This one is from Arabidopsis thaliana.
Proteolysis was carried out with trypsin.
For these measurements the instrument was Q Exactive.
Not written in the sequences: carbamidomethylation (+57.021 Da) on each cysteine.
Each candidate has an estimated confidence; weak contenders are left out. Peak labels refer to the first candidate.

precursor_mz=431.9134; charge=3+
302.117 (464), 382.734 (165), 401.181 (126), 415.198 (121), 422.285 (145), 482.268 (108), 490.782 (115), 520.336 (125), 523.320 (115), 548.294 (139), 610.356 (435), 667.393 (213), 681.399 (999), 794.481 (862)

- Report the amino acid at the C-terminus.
  Lysine [K].

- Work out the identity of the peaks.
  523.320: y4; 610.356: y5; 681.399: y6; 794.481: y7; 490.782: y8++; 548.294: y9++; 482.268: y8-NH3++; 401.181: int. VDW; 415.198: int. DWL

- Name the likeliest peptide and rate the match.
  VVDWLASTFKK, confident, 99%

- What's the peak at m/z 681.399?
  The signal at m/z 681.399 corresponds to y6, namely the last 6 residues (ASTFKK), charge 1+.